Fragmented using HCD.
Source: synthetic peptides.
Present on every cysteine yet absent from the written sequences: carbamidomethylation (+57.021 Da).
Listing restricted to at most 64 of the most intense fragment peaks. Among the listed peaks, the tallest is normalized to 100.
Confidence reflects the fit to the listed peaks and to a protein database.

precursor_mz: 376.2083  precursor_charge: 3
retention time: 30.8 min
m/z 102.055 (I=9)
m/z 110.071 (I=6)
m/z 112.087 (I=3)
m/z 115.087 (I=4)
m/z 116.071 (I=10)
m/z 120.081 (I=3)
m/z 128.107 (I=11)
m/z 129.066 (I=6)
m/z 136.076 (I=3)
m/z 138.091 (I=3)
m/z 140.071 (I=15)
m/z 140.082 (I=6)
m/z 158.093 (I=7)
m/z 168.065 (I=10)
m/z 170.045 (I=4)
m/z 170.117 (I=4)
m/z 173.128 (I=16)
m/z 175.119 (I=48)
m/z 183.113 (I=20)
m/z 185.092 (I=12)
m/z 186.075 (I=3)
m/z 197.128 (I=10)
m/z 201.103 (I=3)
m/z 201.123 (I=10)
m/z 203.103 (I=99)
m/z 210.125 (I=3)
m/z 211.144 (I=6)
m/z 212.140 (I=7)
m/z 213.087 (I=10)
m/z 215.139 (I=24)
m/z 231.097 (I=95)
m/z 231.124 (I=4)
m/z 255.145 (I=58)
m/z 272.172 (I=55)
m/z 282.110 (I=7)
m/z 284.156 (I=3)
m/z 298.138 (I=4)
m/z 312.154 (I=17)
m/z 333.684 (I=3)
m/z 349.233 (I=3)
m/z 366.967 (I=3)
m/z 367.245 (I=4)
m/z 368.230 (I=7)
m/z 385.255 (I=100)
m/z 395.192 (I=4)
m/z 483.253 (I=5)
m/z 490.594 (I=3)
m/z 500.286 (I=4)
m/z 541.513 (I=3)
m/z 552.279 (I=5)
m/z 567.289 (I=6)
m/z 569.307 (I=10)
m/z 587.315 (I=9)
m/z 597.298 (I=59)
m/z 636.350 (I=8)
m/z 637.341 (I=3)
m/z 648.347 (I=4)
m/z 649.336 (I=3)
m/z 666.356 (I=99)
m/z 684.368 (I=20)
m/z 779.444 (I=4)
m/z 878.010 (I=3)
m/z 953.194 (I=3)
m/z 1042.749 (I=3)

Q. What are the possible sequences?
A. VTEIPSDLPR
Confidence: 99%

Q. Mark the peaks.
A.
- imm. E, 102.055
- imm. R-NH3, 112.087
- y_1-NH3, 158.093
- a_2, 173.128
- y_1, 175.119
- b_2-H2O, 183.113
- internal PS, 185.092
- b_2, 201.123
- internal TE-CO, 203.103
- internal IP, 211.144
- internal TE-H2O, 213.087
- internal TE, 231.097
- y_2-NH3, 255.145
- y_2, 272.172
- b_3-H2O, 312.154
- y_6-H2O++, 333.684
- y_3-H2O, 367.245
- y_3-NH3, 368.230
- y_3, 385.255
- y_4-NH3, 483.253
- y_4, 500.286
- y_5-H2O, 569.307
- y_5, 587.315
- y_6-H2O, 666.356
- y_6, 684.368
- y_7-H2O, 779.444

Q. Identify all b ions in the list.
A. b2.

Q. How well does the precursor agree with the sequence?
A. Expected m/z 376.2083; deviation +0.1 ppm.

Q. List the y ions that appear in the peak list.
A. y1, y2, y3, y4, y5 and y6.

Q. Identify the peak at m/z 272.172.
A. For m/z 272.172, the assignment is y_2: the last 2 residues (PR), charge 1+.